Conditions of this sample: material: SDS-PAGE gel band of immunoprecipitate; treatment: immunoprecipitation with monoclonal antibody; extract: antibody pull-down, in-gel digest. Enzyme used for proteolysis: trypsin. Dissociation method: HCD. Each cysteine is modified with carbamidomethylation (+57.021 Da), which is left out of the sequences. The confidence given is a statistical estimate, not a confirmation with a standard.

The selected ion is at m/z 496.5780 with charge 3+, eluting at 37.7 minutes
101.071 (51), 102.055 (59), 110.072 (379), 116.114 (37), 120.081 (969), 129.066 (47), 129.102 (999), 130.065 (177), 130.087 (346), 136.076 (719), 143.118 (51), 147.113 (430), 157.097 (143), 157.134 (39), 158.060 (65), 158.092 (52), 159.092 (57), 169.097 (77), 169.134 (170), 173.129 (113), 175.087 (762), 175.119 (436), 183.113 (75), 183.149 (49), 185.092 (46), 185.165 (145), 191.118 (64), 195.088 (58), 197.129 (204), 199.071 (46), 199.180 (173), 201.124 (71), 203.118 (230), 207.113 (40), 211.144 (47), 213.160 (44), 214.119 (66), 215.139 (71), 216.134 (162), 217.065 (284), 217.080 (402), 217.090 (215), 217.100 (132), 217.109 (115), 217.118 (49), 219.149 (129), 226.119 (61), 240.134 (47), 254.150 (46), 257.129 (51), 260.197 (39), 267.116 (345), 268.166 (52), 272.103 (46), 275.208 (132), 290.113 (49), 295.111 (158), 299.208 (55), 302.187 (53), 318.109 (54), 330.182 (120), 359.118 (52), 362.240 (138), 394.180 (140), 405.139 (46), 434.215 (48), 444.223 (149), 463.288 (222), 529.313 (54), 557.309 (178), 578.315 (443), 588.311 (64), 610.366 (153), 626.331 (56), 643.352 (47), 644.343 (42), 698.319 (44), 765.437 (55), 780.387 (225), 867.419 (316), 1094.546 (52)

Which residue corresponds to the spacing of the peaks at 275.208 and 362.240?
For a gap of 87.032, the match is serine (S), with residue mass 87.032.

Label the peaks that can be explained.
120.081 imm. F, 129.102 y(1)-H2O, 130.087 y(1)-NH3, 147.113 y(1), 159.092 imm. W, 214.119 internal-VGG, 267.116 a(2), 275.208 y(2), 295.111 b(2), 330.182 b(3)-CH4SO, 362.240 y(3), 394.180 b(3), 405.139 internal-SW(+15.99)D, 434.215 y(7)^2+, 444.223 b(5)-CH4SO, 463.288 y(4), 557.309 b(6)-CH4SO, 578.315 y(5), 588.311 y(11)-H2O^2+, 644.343 b(7)-CH4SO, 780.387 y(6), 867.419 y(7), 1094.546 y(10)

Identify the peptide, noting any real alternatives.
{"M(+15.99)FVGGLSW(+15.99)DTSKK": "highly likely"}